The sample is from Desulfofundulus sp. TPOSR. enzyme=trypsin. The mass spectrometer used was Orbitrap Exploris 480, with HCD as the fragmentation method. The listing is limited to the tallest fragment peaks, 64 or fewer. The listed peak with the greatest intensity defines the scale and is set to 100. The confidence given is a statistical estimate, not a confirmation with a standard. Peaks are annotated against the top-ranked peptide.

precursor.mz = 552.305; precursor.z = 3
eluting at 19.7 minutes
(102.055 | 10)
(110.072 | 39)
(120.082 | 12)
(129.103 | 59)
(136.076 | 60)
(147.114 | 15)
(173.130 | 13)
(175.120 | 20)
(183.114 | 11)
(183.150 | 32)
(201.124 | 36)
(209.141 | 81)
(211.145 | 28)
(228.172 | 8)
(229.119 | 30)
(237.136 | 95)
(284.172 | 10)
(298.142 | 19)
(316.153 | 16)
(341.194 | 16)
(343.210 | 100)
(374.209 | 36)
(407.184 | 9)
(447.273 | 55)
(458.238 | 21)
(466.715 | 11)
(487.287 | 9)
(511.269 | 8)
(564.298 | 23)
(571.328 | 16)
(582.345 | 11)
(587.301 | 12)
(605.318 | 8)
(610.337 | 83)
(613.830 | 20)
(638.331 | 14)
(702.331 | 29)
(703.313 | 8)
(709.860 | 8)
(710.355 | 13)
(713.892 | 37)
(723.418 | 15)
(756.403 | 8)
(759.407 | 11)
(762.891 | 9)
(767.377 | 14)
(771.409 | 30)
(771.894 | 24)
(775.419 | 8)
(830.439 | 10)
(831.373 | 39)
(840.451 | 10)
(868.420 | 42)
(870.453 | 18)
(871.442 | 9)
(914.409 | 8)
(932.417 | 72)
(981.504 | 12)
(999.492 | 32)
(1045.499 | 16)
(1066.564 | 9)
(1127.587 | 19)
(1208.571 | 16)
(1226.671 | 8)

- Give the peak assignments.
  175.120 is y1+ +R, 343.210 is y3+ +PA, 458.238 is y4+ +D, 571.328 is y5+ +I, 756.403 is y7+ +GQ, 870.453 is y8+ +N, 999.492 is y9+ +E, 1127.587 is y10+ +K, 564.298 is y10++, 1226.671 is y11+ +V, 613.830 is y11++, 713.892 is y13++ +SI, 771.409 is y14++ +D, 229.119 is b2+ +ID, 316.153 is b3+ +S, 341.194 is y6-H2O++, 605.318 is y11-NH3++, 762.891 is y14-NH3++, 298.142 is b3-H2O+, 1066.564 is b10-H2O+, 201.124 is a2+, 102.055 is E immonium

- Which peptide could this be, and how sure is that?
  #1 IDSIVKENGQIDPAR (probable)
Further peaks fit a co-eluting peptide: HVPIYITEDM[+15.9949]VGHK, 3+, precursor 552.28. Ions: 147.114 is y1+, 237.136 is b2+, 284.172 is y2+, 447.273 is b4+, 587.301 is y5+, 610.337 is b5+, 702.331 is y6+, 723.418 is b6+, 831.373 is y7+, 932.417 is y8+, 1045.499 is y9+, 1208.571 is y10+